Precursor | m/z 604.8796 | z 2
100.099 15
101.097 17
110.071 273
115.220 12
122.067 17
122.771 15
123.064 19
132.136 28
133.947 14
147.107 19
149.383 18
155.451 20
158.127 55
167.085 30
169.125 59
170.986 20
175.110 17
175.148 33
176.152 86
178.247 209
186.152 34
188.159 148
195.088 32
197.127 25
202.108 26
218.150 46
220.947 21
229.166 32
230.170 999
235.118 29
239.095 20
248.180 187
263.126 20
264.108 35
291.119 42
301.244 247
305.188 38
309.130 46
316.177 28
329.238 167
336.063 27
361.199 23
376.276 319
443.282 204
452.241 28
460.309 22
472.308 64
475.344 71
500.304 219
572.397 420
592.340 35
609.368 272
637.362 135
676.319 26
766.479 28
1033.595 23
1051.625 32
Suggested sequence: [TMT6plex]-VNGHPVK[TMT6plex], probability 99%
PTMs: a TMT 6/10/11-plex tag on the N-terminus and a TMT 6/10/11-plex tag on K7
Calculated mass: 1207.7443 Da
Mass error: +0.3 ppm
Matched intensity: 69%
Bonds covered: 6 of 6
Precursor neutral mass: 1207.745 Da
Stretches of unproven order: none
Marked peaks: 110.071: Imm-H; 195.088: internal-GH; 197.127: internal-PV; 230.170: intact tag; 235.118: internal-HP; 301.244: a1; 309.130: internal-NGH; 329.238: b1; 376.276: y1; 443.282: b2; 472.308: a3; 475.344: y2; 500.304: b3; 572.397: y3; 609.368: a4; 637.362: b4; 766.479: y5

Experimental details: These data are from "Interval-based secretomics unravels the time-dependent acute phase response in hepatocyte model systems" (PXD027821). The sample comes from Homo sapiens. The sample: material: secretome (cell culture supernatant). The sample was digested using trypsin. Spectra were acquired on Q Exactive.